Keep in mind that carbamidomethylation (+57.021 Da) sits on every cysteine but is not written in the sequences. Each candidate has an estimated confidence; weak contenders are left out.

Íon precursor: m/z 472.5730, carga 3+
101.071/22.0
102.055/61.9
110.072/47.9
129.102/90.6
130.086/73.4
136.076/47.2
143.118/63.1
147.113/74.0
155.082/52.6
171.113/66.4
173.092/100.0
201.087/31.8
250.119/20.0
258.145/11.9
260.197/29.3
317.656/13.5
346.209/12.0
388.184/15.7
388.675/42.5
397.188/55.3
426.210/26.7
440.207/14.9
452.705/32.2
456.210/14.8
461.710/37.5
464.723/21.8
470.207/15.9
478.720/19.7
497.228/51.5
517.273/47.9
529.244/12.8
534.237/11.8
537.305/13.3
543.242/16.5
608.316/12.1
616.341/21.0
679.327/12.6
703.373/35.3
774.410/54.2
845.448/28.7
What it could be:
  AEQERQHNYLK, probability 0.99
Elemental formula: C60H94N20O20 | Error: +1.3 ppm | Matched intensity: 47% | Bond coverage: 5 of 10 | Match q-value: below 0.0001 | From protein: Pre-mRNA-processing-splicing factor 8 (Prpf8, Q99PV0) | Residues: 786-796 | Measured neutral mass: 1414.697 Da
Fragment matches:
101.071/22.0 (immonium Q)
102.055/61.9 (immonium E)
110.072/47.9 (immonium H)
129.102/90.6 (y1-H2O)
130.086/73.4 (y1-NH3)
136.076/47.2 (immonium Y)
143.118/63.1 (unassigned)
147.113/74.0 (y1)
155.082/52.6 (unassigned)
171.113/66.4 (unassigned)
173.092/100.0 (a2)
201.087/31.8 (b2)
250.119/20.0 (unassigned)
258.145/11.9 (unassigned)
260.197/29.3 (y2)
317.656/13.5 (unassigned)
346.209/12.0 (unassigned)
388.184/15.7 (unassigned)
388.675/42.5 (unassigned)
397.188/55.3 (unassigned)
426.210/26.7 (unassigned)
440.207/14.9 (b7 2+)
452.705/32.2 (unassigned)
456.210/14.8 (unassigned)
461.710/37.5 (unassigned)
464.723/21.8 (unassigned)
470.207/15.9 (unassigned)
478.720/19.7 (unassigned)
497.228/51.5 (b8 2+)
517.273/47.9 (unassigned)
529.244/12.8 (unassigned)
534.237/11.8 (unassigned)
537.305/13.3 (y4)
543.242/16.5 (unassigned)
608.316/12.1 (y9 2+)
616.341/21.0 (unassigned)
679.327/12.6 (unassigned)
703.373/35.3 (unassigned)
774.410/54.2 (unassigned)
845.448/28.7 (unassigned)
Further peaks fit a co-eluting peptide: VAASVGNAQK [z=2] - b2 (171.113), y3 (346.209), y5 (517.273), y6 (616.341), y7 (703.373), y8 (774.410), y9 (845.448)

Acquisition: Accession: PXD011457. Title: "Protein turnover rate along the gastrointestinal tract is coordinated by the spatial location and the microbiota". The sample is from Mus musculus. Epithelial cells were lysed in boiling SDS buffer, digested with LysC by FASP and fractionated by SAX into pH fractions. Mucus samples were prepared by FASP with guanidinium chloride. Analysis was by nanoLC-MS/MS on a Q Exactive. Experimental condition: fraction: SAX fraction pH 11. Fragmentation used: HCD.